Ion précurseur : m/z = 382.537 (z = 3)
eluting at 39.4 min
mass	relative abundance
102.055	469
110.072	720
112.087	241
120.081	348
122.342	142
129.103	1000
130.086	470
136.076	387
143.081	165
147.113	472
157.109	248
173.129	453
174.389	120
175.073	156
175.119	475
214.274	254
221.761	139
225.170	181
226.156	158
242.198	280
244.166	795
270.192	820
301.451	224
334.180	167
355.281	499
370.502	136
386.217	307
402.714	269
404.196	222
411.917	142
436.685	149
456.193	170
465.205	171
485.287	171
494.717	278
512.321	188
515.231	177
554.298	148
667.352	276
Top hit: RLLETEC[Carbamidomethyl]PK, 99%
Mods: carbamidomethylation on C7
Formula: C48H84N14O16S
Calculated monoisotopic mass: 1144.5910 Da
Intensity explained: 48%
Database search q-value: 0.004
Precursor neutral mass: 1144.589 Da
Order not shown by the fragments: R1-L2, L3-E4, T5-E6
Annotated peaks: 102.055 immonium E, 112.087 immonium R-NH3, 129.103 y1-H2O, 130.086 y1-NH3, 147.113 y1, 226.156 y2-H2O, 242.198 a2, 244.166 y2, 270.192 b2, 355.281 a3, 404.196 y3, 512.321 b4, 515.231 y4-H2O

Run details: The origin of the sample is Sus scrofa domesticus. The digesting enzyme was trypsin. Mass spectrometer Q Exactive HF, fragmentation HCD.